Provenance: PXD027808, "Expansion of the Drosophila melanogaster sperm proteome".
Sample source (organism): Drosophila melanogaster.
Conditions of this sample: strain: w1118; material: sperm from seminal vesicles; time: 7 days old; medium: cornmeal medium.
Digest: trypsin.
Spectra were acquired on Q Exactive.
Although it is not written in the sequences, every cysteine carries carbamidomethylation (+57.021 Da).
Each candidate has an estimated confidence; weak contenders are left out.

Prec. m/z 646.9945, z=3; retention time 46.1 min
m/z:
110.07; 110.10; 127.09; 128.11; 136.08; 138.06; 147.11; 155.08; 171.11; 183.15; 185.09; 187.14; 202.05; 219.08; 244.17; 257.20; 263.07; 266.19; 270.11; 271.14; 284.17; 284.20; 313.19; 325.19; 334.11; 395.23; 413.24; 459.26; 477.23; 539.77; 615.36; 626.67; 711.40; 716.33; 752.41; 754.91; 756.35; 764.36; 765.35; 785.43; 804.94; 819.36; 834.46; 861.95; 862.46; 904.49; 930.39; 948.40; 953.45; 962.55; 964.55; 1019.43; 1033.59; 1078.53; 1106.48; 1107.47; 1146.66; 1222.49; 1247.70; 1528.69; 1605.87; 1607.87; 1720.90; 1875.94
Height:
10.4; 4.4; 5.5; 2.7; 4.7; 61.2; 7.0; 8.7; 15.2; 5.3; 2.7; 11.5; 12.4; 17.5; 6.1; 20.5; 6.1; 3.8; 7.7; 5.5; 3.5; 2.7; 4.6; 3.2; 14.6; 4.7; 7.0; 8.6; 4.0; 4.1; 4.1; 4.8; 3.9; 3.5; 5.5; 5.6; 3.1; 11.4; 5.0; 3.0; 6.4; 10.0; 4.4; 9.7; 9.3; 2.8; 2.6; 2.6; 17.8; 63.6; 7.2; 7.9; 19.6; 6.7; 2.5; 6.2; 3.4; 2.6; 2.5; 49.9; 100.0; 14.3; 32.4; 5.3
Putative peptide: AM[Oxidation]DPSSSTLAPLHRPGASK, 0.99
Modifications: oxidation on M2
Molecular formula: C81H135N25O28S
Mass error: -0.6 ppm
Share of listed intensity explained: 45%
Cleavages seen: 11 of 18
Neutral mass: 1937.962 Da
Explained peaks: 147.11 y1+; 459.26 y5+; 615.36 y6+; 752.41 y7+; 962.55 y9+; 1033.59 y10+; 1146.66 y11+; 711.40 y14++; 754.91 y15++; 1605.87 y16+; 1720.90 y17+; 219.08 b2+; 334.11 b3+; 155.08 b2-CH4SO+; 270.11 b3-CH4SO+; 185.09 internal PS; 263.07 internal M[Oxidation]D; 110.07 H immonium